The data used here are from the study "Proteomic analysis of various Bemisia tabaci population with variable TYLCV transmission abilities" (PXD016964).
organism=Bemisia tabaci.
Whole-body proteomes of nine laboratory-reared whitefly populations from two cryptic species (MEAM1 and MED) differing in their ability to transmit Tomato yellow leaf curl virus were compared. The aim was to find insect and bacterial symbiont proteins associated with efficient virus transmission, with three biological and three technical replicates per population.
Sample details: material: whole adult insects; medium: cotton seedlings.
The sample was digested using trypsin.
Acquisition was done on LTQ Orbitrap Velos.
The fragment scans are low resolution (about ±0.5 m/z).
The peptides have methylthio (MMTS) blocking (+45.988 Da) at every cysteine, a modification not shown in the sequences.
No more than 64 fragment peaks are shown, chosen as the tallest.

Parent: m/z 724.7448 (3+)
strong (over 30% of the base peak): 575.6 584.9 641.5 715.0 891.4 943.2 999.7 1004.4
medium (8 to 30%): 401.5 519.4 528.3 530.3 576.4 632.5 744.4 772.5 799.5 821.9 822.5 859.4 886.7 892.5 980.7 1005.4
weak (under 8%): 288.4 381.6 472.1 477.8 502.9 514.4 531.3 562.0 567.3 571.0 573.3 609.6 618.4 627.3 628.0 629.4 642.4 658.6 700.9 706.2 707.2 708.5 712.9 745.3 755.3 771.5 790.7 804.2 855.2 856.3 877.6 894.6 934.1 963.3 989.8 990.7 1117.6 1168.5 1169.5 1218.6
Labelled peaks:
401.5	y_3 +LLR
530.3	y_4 +E
629.4	y_5 +V
744.4	y_6 +D
891.4	y_7 +F
1004.4	y_8 +I
502.9	y_8++
1117.6	y_9 +L
1218.6	y_10 +T
799.5	y_14++
989.8	y_18++
477.8	b_10++
528.3	b_11++ +T
1168.5	b_12 +L
584.9	b_12++
641.5	b_13++ +I
715.0	b_14++ +F
772.5	b_15++ +D
821.9	b_16++ +V
886.7	b_17++ +E
943.2	b_18++ +L
999.7	b_19++ +L
980.7	y_18-H2O++
519.4	b_11-H2O++
632.5	b_13-H2O++
934.1	b_18-H2O++
531.3	y_4 iso1
745.3	y_6 iso1
892.5	y_7 iso1
1005.4	y_8 iso1
Plausible peptides: {"GHPGIIPPNATLIFDVELLR": "99%"}
Calculated mass: 2171.2103 Da; Precursor mass error: +1.1 ppm; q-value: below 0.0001; Protein match: peptidylprolyl isomerase (BEMITA_LOCUS6613, A0A9P0AAH7); Position in protein: 87-106